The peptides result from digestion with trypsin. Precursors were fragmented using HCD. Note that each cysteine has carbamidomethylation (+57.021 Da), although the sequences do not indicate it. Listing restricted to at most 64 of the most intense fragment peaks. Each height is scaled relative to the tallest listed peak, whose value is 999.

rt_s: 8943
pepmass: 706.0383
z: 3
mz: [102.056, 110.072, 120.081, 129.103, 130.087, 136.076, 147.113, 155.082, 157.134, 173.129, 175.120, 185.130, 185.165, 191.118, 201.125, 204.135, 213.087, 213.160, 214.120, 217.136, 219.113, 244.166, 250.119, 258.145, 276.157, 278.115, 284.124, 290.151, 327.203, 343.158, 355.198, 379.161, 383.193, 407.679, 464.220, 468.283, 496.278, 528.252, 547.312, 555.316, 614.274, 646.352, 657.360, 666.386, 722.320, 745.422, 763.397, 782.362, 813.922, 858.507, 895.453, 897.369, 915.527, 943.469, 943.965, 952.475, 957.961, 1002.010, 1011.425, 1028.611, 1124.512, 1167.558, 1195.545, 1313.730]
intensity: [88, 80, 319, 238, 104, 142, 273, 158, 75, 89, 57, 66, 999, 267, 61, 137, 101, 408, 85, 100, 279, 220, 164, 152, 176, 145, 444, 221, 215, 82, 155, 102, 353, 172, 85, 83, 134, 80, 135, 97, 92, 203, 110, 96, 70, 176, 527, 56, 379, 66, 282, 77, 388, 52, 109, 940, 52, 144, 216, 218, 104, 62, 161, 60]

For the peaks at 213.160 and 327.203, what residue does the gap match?
Observed 114.043, residue mass 114.043, matched to asparagine (N).

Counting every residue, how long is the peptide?
19 residues in total.

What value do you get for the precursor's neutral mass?
2115.093 Da. Working: subtract the proton mass 1.00728 from the m/z, then multiply by 3.

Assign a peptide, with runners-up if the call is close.
IVNYTPDLPRDAVDSAIEK (99%)

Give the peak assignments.
E immonium 102.056 | y1-H2O+ 129.103 | y1-NH3+ 130.087 | Y immonium 136.076 | y1+ 147.113 | int. AI-CO 157.134 | int. AI 185.130 | a2+ 185.165 | int. PD 213.087 | b2+ 213.160 | int. VN 214.120 | int. NY-CO 250.119 | y2-H2O+ 258.145 | y2+ 276.157 | int. NY 278.115 | b3+ 327.203 | int. NYT 379.161 | y5+ 547.312 | y12++ 657.360 | y14++ 763.397 | y15++ 813.922 | y16++ 895.453 | y17-H2O++ 943.469 | y17-NH3++ 943.965 | y17++ 952.475 | y18++ 1002.010

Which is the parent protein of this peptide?
Stromelysin-2 (MMP10, P09238), residues 117 to 135.

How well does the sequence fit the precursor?
Compared with the calculated m/z (706.0355), the error amounts to +3.9 ppm.

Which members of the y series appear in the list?
y1, y2, y5, y12, y14, y15, y16, y17 and y18.